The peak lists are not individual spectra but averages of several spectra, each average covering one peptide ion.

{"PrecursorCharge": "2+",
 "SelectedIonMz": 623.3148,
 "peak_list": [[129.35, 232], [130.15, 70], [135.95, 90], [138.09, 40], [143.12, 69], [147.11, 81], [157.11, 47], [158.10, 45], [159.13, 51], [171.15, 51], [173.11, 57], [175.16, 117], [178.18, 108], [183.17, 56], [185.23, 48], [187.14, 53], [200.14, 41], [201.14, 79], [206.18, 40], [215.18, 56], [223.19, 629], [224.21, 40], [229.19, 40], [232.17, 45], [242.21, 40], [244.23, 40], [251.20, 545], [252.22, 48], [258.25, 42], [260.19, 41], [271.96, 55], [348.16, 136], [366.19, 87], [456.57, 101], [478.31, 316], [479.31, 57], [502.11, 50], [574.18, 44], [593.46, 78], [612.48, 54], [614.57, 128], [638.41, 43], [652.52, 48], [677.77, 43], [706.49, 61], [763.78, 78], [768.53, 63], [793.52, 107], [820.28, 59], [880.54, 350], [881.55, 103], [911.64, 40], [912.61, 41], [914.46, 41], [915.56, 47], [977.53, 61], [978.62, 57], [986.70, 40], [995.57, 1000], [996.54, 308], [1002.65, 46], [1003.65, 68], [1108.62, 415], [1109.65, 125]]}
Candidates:
  HLDSSIDFVGR (0.99)
Theoretical neutral mass: 1244.6149 Da
Intensity explained: 67%
Order not shown by the fragments: none
Annotated peaks: y1 (175.16), y2 (232.17), y4 (478.31), y5 (593.46), y6 (706.49), y7 (793.52), y8 (880.54), y9 (995.57), y10 (1108.62), b2 (251.20), b3 (366.19), b7 (768.53), b8 (915.56), y1-H2O (157.11), y2-NH3 (215.18), y9-H2O (977.53), b3-H2O (348.16), a2 (223.19), parent-H2O²⁺ (614.57), y4 13C (479.31), y8 13C (881.55), y9 13C (996.54), y10 13C (1109.65)

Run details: organism=Zea mays. The method of fragmentation was HCD. Low-resolution MS/MS; allow 0.5 m/z on fragment masses.